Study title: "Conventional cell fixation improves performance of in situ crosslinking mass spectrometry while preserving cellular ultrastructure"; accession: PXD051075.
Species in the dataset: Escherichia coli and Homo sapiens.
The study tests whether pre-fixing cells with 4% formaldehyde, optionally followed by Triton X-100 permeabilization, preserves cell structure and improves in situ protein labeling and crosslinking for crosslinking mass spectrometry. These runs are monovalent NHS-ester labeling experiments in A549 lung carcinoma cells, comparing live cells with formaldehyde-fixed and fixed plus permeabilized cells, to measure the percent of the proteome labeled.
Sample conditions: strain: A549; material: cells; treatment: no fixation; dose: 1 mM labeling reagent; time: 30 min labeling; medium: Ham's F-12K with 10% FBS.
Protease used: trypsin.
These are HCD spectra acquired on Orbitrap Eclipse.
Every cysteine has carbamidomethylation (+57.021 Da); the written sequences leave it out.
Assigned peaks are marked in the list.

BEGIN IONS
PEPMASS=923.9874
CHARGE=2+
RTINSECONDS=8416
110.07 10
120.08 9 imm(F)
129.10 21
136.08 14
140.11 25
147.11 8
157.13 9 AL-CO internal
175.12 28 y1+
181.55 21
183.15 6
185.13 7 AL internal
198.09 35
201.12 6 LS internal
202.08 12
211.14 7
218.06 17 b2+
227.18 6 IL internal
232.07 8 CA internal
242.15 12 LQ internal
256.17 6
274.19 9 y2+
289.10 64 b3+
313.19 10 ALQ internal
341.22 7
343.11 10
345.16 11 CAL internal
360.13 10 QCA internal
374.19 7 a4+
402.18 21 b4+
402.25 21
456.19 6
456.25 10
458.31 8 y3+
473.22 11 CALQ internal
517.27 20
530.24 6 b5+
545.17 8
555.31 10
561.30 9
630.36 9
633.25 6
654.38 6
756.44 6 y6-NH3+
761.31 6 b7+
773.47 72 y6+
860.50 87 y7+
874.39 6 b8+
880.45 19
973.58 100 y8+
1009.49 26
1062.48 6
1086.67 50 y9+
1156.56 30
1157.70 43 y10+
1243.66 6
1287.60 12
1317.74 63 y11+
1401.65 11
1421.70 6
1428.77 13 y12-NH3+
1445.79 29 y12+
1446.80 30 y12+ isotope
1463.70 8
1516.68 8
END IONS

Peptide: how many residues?
It has 16 residues.

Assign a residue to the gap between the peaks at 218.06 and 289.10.
The step is 71.04; alanine (A) has residue mass 71.04 and matches it.

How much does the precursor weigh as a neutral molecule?
By the relation M = (m/z − 1.00728) × 2, M is 1845.960 Da.

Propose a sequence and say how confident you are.
- GCALQCAILSPAFK[+56.0262]VR [high, 90%]

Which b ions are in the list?
b2, b3, b4, b5, b7 and b8.

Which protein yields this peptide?
Heat shock 70 kDa protein 4L (HSPA4L, O95757, Homo sapiens), residues 375 to 390; it is shared, with other genes numbering 2.